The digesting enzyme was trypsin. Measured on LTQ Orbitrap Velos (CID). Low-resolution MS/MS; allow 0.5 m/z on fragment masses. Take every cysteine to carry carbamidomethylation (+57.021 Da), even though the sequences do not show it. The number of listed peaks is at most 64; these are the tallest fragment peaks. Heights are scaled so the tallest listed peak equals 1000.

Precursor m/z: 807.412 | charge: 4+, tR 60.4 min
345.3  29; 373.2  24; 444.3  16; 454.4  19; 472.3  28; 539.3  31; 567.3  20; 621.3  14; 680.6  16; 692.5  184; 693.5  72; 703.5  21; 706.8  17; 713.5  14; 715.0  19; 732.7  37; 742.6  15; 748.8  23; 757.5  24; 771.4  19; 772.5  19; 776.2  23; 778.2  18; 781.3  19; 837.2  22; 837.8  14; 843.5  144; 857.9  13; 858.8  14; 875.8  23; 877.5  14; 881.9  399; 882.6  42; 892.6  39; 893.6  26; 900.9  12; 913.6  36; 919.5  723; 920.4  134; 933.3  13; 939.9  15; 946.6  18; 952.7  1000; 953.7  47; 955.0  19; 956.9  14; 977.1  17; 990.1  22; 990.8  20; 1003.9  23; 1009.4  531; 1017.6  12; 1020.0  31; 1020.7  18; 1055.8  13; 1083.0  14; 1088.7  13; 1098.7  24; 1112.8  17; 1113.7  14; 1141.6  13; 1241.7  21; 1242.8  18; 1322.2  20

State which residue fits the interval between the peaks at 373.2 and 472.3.
Spacing 99.1 -> valine (V), residue mass 99.1.

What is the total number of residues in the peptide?
Peptide length = 30 residues.

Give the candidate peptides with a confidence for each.
TTGIVLDCGDGVSHTVPIYEGYSLPHAVLR
Confidence in the match: 0.99

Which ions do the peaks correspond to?
692.5: y6
892.6: y8
1241.7: y11
1020.0: y18^2+
732.7: y20^3+
881.9: y24^3+
919.5: y25^3+
990.1: y27^3+
373.2: b4
472.3: b5
757.5: b15^2+
345.3: a4
843.5: y23^3+ or b8-NH3
693.5: y6 iso1
893.6: y8 iso1
1242.8: y11 iso1

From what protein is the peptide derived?
Actin (O65204), residues 150 to 179.

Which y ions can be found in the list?
y6, y8, y11, y18, y20, y24, y25 and y27.

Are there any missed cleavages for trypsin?
None.

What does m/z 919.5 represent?
m/z 919.5 = y25^3+; the last 25 residues (LDCGDGVSHTVPIYEGYSLPHAVLR), charge 3+.